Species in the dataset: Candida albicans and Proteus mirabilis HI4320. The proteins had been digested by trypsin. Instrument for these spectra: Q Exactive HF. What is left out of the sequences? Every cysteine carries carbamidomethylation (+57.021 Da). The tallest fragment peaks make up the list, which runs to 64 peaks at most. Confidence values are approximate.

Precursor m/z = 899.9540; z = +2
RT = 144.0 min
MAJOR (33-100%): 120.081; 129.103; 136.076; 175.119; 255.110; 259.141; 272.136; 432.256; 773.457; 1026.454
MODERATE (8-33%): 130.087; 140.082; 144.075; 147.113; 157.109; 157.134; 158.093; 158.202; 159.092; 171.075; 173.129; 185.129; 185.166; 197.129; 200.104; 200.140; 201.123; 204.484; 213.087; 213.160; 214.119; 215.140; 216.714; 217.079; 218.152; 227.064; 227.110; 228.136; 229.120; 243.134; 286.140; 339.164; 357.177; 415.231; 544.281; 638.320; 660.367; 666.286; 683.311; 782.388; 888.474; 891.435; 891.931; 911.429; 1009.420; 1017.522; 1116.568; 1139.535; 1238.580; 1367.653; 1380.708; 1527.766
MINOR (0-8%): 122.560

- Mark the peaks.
  y1: 175.119
b8: 1026.454
y7: 773.457
y4: 432.256
immonium F: 120.081
b2: 272.136
y2-NH3: 259.141
immonium Y: 136.076
b2-NH3: 255.110
prec-NH3++ iso1: 891.931
y8: 888.474
y1-NH3: 158.093
b5: 683.311
y9: 1017.522
int. IV-CO: 185.166
y13: 1527.766
b8-NH3: 1009.420
y1-H2O: 157.109
prec-NH3++: 891.435
y10: 1116.568
int. VE: 229.120
b9: 1139.535
b11: 1367.653
int. VT-CO: 173.129
y6: 660.367
b10: 1238.580
int. VEG: 286.140
b7: 911.429
y12: 1380.708
b5-NH3: 666.286
y5-NH3: 544.281
b6: 782.388
int. IV: 213.160
y4-NH3: 415.231
int. VT: 201.123

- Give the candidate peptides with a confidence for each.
  RDFTYVEDIVEGVTR [99%]

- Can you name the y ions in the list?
  y1, y4, y6, y7, y8, y9, y10, y12 and y13.

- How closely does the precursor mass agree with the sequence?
  The calculated m/z equals 899.9521; accordingly, the error equals +2.1 ppm.